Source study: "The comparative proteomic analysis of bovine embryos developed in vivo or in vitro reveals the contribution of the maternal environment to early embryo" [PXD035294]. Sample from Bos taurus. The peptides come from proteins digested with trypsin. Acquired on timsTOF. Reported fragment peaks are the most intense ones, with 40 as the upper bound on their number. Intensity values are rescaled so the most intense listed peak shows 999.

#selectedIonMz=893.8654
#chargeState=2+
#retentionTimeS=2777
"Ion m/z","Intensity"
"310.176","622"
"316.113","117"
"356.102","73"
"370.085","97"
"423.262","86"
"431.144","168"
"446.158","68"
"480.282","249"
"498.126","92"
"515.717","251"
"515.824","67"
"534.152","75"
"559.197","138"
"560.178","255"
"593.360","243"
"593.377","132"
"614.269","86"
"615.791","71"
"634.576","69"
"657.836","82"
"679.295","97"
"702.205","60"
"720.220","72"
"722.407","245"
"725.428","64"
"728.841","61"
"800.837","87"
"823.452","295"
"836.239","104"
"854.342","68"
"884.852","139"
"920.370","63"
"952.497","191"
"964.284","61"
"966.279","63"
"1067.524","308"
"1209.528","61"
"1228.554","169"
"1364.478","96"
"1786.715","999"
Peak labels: 310.18 y2 | 423.26 y3 | 480.28 y4 | 593.36 y5 | 722.41 y6 | 823.45 y7 | 952.50 y8 | 1067.52 y9 | 800.84 y13^2+ | 316.11 b3 | 431.14 b4 | 560.18 b5 | 720.22 b6 | 964.28 b8 | 1364.48 b12 | 702.21 b6-18 | 534.15 int EDEC[Carbamidomethyl]
First choice: ADEDEC[Carbamidomethyl]DETELGLYK
Confidence in the match: 0.99
Modifications: carbamidomethylation on C6
Theoretical neutral mass: 1785.7251 Da
Matched intensity: 51%
Taxon: Bos taurus
Order not shown by the fragments: A1-D2, Y14-K15